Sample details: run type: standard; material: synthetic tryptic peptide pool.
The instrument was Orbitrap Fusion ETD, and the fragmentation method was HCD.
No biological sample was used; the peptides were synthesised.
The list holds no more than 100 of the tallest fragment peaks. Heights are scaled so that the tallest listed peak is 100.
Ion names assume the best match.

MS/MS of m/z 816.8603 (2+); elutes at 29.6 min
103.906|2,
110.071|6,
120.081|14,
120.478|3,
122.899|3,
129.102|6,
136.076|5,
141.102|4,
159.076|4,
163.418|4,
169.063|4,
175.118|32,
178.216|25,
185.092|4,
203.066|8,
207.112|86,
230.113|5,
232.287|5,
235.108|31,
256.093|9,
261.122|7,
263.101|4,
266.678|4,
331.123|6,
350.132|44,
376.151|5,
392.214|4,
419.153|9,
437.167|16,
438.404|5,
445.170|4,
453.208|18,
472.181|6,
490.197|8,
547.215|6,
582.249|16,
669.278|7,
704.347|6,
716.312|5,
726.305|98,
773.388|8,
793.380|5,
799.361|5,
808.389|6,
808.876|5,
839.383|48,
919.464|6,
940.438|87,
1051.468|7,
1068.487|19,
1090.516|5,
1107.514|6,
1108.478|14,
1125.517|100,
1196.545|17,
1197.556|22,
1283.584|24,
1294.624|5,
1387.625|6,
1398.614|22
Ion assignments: 120.08 imm. F; 136.08 imm. Y; 159.08 int SA; 175.12 y1; 203.07 int DS; 207.11 a2; 230.11 int QT; 235.11 b2; 263.10 int FD; 331.12 int DSAG; 350.13 b3; 419.15 b4-H2O; 437.17 b4; 453.21 y3; 490.20 b5-H2O; 547.22 b6-H2O; 582.25 y4; 669.28 y5; 726.31 y6; 839.38 y7; 940.44 y8; 1051.47 b11; 1068.49 y9; 1107.51 y10-H2O; 1108.48 y10-NH3; 1125.52 y10; 1196.55 y11; 1197.56 y11 13C; 1283.58 y12; 1398.61 y13
Top candidate: SFDSAGQTLGSEYDR
Certainty: 0.99
Alternatives: nothing close
Mods: none; Formula: C68H101N19O28; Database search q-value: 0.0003; Observed mass: 1631.706 Da; Stretches of unproven order: S1-F2, Y13-D14